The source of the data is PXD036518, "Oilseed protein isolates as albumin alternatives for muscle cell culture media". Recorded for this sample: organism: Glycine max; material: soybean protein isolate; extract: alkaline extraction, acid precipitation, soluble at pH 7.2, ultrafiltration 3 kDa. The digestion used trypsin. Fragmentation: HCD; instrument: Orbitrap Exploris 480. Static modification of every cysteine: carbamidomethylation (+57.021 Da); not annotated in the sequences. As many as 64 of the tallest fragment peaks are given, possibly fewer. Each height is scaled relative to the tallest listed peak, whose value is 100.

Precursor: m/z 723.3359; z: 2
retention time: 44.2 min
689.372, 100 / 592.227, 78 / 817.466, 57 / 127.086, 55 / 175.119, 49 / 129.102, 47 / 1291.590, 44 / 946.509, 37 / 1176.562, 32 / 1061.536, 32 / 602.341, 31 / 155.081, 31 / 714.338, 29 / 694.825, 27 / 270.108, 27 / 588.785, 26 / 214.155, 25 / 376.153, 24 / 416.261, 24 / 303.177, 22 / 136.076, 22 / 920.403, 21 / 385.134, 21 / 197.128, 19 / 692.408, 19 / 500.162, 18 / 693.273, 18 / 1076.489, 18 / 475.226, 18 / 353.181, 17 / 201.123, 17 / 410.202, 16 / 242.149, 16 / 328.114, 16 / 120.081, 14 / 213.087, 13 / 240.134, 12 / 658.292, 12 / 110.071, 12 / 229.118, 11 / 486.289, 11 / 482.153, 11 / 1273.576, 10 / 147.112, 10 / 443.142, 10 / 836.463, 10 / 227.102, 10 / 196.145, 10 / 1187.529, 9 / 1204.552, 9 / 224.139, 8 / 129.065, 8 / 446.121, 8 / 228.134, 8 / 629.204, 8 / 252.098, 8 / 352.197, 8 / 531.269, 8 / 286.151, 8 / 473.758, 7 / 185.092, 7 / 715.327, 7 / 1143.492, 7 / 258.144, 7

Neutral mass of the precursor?
1444.657 Da, obtained as 2 × (m/z − 1.00728).

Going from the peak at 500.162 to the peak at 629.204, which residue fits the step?
The distance between the peaks is 129.042, which fits the residue mass of glutamate (E), 129.043.

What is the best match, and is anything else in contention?
GPDDDEKSWLQR
Assignment confidence: 99%
Not ruled out: none

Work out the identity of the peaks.
127.086 a2, 155.081 b2, 175.119 y1, 185.092 PD-CO internal, 213.087 PD internal, 214.155 LQ-CO internal, 240.134 EK-H2O internal, 242.149 LQ internal, 252.098 b3-H2O, 258.144 EK internal, 270.108 b3, 286.151 y2-NH3, 303.177 y2, 328.114 PDD internal, 385.134 b4, 416.261 y3, 443.142 PDDD internal, 473.758 y7++, 482.153 b5-H2O, 500.162 b5, 531.269 y8++, 588.785 y9++, 602.341 y4, 629.204 b6, 689.372 y5, 694.825 y11++, 817.466 y6, 946.509 y7, 1061.536 y8, 1143.492 b10, 1176.562 y9, 1273.576 y10-H2O, 1291.590 y10

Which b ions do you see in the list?
b2, b3, b4, b5, b6 and b10.